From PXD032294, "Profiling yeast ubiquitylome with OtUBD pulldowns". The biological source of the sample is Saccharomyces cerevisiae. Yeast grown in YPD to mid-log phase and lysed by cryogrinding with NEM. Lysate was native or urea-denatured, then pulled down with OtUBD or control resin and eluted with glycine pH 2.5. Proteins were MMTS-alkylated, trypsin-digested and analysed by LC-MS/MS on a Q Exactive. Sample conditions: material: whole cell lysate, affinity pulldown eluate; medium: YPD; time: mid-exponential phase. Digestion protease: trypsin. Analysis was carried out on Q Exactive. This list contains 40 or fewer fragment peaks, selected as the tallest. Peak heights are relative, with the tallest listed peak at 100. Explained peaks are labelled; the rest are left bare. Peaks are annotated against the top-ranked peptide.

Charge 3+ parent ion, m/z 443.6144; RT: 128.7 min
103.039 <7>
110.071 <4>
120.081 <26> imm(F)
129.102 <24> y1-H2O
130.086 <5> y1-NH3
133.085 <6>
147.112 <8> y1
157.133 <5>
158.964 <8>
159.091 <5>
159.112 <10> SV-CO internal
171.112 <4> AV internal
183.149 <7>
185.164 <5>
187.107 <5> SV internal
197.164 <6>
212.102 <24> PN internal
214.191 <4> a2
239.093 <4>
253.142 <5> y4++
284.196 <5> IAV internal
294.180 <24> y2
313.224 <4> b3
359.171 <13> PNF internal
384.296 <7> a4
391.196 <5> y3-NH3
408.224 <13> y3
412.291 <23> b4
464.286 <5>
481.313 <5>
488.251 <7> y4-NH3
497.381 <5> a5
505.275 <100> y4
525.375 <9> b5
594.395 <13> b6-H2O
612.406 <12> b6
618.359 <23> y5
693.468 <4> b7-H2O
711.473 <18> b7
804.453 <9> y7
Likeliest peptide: KIAVISVLPNFK (99%)
Formula: C64H109N15O15 | Bond coverage: 9 of 11 | Organism: Saccharomyces cerevisiae | Neutral mass: 1327.821 Da